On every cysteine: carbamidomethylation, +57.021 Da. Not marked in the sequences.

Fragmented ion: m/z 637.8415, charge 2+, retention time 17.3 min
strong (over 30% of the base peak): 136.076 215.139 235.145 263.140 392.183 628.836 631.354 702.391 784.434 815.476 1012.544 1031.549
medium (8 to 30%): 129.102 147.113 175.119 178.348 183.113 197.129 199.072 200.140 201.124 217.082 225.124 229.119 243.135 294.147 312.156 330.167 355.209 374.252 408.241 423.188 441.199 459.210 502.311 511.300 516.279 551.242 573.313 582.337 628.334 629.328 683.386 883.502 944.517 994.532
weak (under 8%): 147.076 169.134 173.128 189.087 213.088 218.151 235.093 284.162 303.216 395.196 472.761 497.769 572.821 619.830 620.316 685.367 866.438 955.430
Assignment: YVEVTTAGVHAK
Match confidence: secure
Theoretical neutral mass: 1273.6667 Da; Precursor mass error: +1.4 ppm; Share of listed intensity explained: 41%; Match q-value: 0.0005; Cleavage: one end was not made by the enzyme
Peak annotations: 235.145 a2, 1012.544 y10, 784.434 y8, 136.076 imm Y, 263.140 b2, 392.183 b3, 628.836 prec-H2O^2+, 883.502 y9, 129.102 y1-H2O, 683.386 y7, 355.209 y3, 201.124 y2-NH3, 582.337 y6, 511.300 y5, 994.532 y10-H2O, 629.328 prec-NH3^2+, 147.113 y1, 200.140 y2-H2O, 218.151 y2, 497.769 y10-H2O^2+
Likely interfering peptide: ELSEIAEQAKR, 2+, precursor 637.34. Ions: 175.119 y1, 243.135 b2, 303.216 y2, 330.167 b3, 374.252 y3, 459.210 b4, 502.311 y4, 631.354 y5, 702.391 y6, 815.476 y7, 944.517 y8, 1031.549 y9

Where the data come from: Species sampled: Arabidopsis thaliana. Experimental condition: material: whole seedlings; time: 11 days old. The sample was digested using trypsin. The measurements used Orbitrap Fusion Lumos as the mass spectrometer and HCD for fragmentation.